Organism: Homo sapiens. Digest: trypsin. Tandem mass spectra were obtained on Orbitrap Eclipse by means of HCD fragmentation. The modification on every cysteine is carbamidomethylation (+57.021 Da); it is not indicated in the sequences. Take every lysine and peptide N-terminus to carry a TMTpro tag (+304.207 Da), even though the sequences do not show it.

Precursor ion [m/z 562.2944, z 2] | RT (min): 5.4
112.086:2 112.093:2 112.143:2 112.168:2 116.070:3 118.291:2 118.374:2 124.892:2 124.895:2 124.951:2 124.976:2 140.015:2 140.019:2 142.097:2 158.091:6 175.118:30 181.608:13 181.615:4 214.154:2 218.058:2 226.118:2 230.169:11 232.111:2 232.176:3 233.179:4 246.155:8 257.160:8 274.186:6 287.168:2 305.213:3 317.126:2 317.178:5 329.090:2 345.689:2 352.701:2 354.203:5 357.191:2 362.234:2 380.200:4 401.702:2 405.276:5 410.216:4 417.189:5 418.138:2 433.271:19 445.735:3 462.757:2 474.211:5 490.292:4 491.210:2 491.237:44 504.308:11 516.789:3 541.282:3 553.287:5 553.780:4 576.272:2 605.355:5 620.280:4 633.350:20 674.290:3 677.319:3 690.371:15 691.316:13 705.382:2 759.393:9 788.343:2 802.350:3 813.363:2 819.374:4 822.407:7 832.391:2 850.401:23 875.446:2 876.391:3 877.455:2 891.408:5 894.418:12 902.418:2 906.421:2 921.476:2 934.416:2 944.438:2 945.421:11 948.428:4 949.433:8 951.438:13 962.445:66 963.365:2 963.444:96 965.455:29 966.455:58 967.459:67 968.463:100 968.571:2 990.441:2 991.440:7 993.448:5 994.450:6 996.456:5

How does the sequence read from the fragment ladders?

The 2+ precursor at m/z 562.2944 corresponds to a neutral mass of 1122.574 Da.

Reading from the C-terminal end, the y series starts at water plus a proton (19.018):
y1 175.118: +156.100 = R
y2 274.186: +99.068 = V
y4 491.237: +217.051 = a gap that may be C(+57.02) + G (this step gives no order)
y5 620.280: +129.043 = E
y6 691.316: +71.036 = A
Gap between the last y ion and the whole peptide (MH+): 432.27 = Q with the terminal +304.21

From the N-terminus, the b series, with one proton (1.007) as its origin:
b1 433.271: +432.264 = Q with the terminal +304.21
b2 504.308: +71.037 = A
b3 633.350: +129.042 = E
b4 690.371: +57.021 = G
b5 850.401: +160.030 = C(+57.02)
MH+ less water exceeds the last b ion by 255.17, corresponding to a gap that may be R + V (this step gives no order)

The peptide assignment is QAEGCVR, for which the calculated mass is 1122.578 Da.

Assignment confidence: near certain, 99%
Peak identities: 491.237 = y4, 175.118 = y1, 850.401 = b5, 633.350 = b3, 433.271 = b1, 690.371 = b4, 691.316 = y6, 504.308 = b2, 257.160 = y2-17, 822.407 = a5, 158.091 = y1-17, 274.186 = y2, 553.287 = parent-18^2, 417.189 = y3-17, 474.211 = y4-17, 605.355 = a3, 405.276 = a1, 553.780 = parent-17^2, 620.280 = y5, 305.213 = cleaved tag, 674.290 = y6-17, 418.138 = int AEGC, 112.086 = R-17 immonium, 317.126 = int GCV, 832.391 = b5-18